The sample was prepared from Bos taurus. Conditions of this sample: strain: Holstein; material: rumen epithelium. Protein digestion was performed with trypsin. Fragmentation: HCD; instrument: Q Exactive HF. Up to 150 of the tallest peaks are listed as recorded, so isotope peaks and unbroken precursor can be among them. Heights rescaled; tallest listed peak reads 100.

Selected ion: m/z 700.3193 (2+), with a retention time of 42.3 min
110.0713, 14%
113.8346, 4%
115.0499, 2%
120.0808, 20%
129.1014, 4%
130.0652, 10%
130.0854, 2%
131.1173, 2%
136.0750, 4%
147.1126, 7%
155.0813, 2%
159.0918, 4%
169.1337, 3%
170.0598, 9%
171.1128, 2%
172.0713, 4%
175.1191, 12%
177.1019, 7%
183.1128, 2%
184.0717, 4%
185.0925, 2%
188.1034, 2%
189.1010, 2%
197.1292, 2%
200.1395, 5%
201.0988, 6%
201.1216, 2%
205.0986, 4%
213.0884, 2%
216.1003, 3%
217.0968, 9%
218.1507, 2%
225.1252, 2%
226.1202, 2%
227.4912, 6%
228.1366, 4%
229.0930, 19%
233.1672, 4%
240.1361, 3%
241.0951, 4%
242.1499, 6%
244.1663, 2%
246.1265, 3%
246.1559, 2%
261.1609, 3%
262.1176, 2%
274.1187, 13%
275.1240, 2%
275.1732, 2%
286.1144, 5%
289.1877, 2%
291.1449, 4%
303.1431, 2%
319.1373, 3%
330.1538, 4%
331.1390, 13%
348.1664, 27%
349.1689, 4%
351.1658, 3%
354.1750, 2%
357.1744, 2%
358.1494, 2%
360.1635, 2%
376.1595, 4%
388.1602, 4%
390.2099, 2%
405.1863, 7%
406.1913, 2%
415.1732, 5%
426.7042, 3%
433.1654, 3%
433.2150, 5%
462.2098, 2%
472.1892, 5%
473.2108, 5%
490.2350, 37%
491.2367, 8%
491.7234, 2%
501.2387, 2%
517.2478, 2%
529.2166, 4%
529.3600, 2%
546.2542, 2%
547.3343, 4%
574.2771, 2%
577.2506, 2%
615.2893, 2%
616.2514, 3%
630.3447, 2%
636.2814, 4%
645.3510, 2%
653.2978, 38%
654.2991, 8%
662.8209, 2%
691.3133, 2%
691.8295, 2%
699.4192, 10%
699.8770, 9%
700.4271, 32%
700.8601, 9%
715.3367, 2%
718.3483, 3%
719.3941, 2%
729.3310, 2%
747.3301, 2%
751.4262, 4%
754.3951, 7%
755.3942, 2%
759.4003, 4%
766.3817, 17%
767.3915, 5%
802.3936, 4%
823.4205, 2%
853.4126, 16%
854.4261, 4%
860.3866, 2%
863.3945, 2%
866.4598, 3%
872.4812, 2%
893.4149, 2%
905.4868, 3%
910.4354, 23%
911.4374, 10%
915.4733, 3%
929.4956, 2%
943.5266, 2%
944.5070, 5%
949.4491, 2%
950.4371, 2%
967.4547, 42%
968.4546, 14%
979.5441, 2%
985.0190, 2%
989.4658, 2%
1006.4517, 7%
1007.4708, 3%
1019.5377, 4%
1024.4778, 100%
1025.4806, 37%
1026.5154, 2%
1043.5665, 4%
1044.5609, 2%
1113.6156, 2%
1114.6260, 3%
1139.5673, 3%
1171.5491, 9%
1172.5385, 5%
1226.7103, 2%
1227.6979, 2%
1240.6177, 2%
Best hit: GGGGFGGGSLYGGGGSR
How sure: near certain
Mods: none | Molecular formula: C58H86N20O21 | Precursor mass error: -2.6 ppm | Explained intensity: 56% | Cleavages seen: 12 of 16 | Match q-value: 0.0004 | Source protein: KRT15 protein (KRT15, Q17QL7) | Position in protein: 26-42 | Neutral mass: 1398.624 Da | Order not shown by the fragments: G13-S16
Peak identities: y1 175.1191 | y5 433.2150 | y6 490.2350 | y7 653.2978 | y8 766.3817 | y9 853.4126 | y10 910.4354 | y11 967.4547 | y12 1024.4778 | y13 1171.5491 | b2 115.0499 | b3 172.0713 | b4 229.0930 | b5 376.1595 | y6-17 473.2108 | y10-17 893.4149 | y11-18 949.4491 | y11-17 950.4371 | b5-18 358.1494 | b6-18 415.1732 | b7-18 472.1892 | b8-18 529.2166 | b9-18 616.2514 | b10-18 729.3310 | a4 201.0988 | a5 348.1664 | precursor-18^2+ 691.3133 | int GF-28 177.1019 | int SL-18 183.1128 | int SL 201.1216 | int GF 205.0986 | int GGF 262.1176 | int GGGF 319.1373 | imm. F 120.0808 | imm. Y 136.0750 | a5 isotope 349.1689 | y6 isotope 491.2367 | y7 isotope 654.2991 | y8 isotope 767.3915 | y10 isotope 911.4374 | y11 isotope 968.4546 | y12 isotope 1025.4806